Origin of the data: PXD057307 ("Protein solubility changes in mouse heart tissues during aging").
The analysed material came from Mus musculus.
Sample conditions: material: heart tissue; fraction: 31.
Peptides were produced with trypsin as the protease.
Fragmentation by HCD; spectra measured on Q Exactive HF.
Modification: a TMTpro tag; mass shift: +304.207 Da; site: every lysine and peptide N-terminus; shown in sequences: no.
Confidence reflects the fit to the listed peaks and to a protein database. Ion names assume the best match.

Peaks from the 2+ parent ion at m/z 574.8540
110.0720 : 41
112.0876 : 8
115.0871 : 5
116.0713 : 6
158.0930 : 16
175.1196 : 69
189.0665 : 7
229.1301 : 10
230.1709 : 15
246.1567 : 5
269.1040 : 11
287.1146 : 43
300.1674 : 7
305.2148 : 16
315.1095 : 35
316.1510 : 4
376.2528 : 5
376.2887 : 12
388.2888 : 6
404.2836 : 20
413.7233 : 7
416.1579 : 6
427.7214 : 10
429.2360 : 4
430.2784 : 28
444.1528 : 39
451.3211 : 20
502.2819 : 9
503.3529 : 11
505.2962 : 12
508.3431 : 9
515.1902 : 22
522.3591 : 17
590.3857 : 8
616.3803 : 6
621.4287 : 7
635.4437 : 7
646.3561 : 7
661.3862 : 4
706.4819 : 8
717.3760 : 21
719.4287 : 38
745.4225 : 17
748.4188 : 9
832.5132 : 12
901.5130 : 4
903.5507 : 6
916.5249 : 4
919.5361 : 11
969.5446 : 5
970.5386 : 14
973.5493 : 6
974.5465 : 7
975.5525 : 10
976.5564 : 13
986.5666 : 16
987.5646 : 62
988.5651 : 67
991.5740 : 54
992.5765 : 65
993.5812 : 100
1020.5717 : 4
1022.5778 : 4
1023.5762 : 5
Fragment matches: 112.0876 imm(R-NH3), 158.0930 y1-NH3, 175.1196 y1, 229.1301 y2-NH3, 246.1567 y2, 300.1674 y3-NH3, 305.2148 tag ion, 316.1510 internal-VSE, 376.2887 a1, 404.2836 b1, 429.2360 internal-VSEL, 430.2784 y4, 503.3529 b2, 590.3857 b3, 646.3561 y6, 719.4287 b4, 745.4225 y7, 832.5132 b5, 903.5507 b6
Possible identities:
1. VVSELAAR (near certain)
PTMs: only the fixed ones
Molecular formula: C44[13C]7H90N12[15N]2O15
Theoretical neutral mass: 1147.6886 Da
Share of listed intensity explained: 26%
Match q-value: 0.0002
Protein match: Uncharacterized protein CXorf38 homolog (Q8C5K5)
Taxon: Mus musculus
Neutral mass: 1147.693 Da